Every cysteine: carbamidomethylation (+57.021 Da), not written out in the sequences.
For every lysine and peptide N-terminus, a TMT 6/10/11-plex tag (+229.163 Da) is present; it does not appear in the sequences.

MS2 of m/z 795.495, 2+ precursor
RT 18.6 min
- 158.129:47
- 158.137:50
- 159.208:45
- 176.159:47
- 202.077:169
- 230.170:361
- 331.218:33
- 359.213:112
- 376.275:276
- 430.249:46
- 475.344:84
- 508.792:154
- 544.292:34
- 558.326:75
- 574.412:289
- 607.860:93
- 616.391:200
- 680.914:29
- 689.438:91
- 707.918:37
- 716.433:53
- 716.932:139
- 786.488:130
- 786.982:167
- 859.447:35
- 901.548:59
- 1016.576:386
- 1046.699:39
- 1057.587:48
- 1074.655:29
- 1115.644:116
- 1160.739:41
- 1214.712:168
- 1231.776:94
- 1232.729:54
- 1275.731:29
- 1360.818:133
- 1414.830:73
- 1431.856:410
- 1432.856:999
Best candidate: EANKDVVK, very strong, 99%
Mods: only the fixed ones; Molecular formula: C62[13C]12H127N14[15N]3O20; Theoretical neutral mass: 1588.9757 Da; Cleavages seen: 7 of 7; Order not shown by the fragments: none
Fragment ions:
1016.576 b(5)
230.170 whole tag
574.412 y(3)
376.275 y(1)
616.391 y(7)++
1214.712 b(7)
786.982 prec-NH3++
508.792 b(5)++
786.488 prec-H2O++
1115.644 b(6)
359.213 b(1)
1231.776 y(7)
607.860 b(7)++
689.438 y(4)
475.344 y(2)
558.326 b(6)++
901.548 b(4)
430.249 b(2)
1160.739 y(6)
1046.699 y(5)
544.292 b(3)
331.218 a(1)

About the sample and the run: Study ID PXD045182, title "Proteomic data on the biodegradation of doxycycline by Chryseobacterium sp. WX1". Organism: Chryseobacterium sp. P567. The sample: strain: WX1; material: cells; time: 24 h; medium: doxycycline degradation medium. enzyme=trypsin. Tandem mass spectra were obtained on Orbitrap Exploris 480 by means of HCD fragmentation.